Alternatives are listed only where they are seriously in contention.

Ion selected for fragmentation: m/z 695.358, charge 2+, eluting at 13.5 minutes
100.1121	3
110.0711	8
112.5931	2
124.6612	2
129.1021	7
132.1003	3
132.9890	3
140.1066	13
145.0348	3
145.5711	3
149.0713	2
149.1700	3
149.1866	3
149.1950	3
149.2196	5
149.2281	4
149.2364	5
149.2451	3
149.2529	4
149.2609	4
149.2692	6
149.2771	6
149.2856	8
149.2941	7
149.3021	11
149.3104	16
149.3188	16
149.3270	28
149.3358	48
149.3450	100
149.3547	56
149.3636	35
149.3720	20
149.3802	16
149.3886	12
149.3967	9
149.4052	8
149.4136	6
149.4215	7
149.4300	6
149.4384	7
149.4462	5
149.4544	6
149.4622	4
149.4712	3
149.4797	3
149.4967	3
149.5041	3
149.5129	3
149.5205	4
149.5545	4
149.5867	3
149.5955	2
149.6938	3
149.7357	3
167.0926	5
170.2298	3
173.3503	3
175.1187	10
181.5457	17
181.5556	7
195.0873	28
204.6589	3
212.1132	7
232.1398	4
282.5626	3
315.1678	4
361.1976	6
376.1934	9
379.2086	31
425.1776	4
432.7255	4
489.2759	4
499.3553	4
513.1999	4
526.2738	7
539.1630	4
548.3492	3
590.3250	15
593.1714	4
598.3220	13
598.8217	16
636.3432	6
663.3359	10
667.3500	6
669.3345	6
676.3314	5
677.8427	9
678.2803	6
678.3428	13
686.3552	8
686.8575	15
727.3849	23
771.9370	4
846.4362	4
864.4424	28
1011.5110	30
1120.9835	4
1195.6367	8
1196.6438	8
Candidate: GHK[Propionyl]FHHTIGGSR [high]
PTMs: propionylation on K3
Molecular formula: C61H92N22O16
Calculated mass: 1388.7062 Da
Cleavages seen: 8 of 11
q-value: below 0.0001
Protein: Large ribosomal subunit protein eL15 (RPL15, P61313)
Residues: 177-188
Organism: Homo sapiens
Explained peaks: 110.07 [immonium H], 167.09 [a2], 175.12 [y1], 195.09 [b2], 315.17 [IGGS internal], 361.20 [b3-H2O], 376.19 [y4], 379.21 [b3], 432.73 [y8^2], 489.28 [y5], 526.27 [b4], 590.33 [y6], 598.32 [y10^2], 598.82 [y10^2+i], 663.34 [b5], 686.36 [prec-H2O^2], 727.38 [y7], 846.44 [y8-H2O], 864.44 [y8], 1011.51 [y9], 1195.64 [y10], 1196.64 [y10+i]

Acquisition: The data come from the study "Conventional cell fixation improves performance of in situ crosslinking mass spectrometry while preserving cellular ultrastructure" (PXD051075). Species listed for the study: Escherichia coli and Homo sapiens. Recorded for this sample: strain: A549; material: cells; treatment: 4% formaldehyde fixation; dose: 1 mM labeling reagent; time: 30 min labeling; medium: Ham's F-12K with 10% FBS. The proteins were cleaved with trypsin. Instrument: Orbitrap Eclipse; fragmentation: HCD.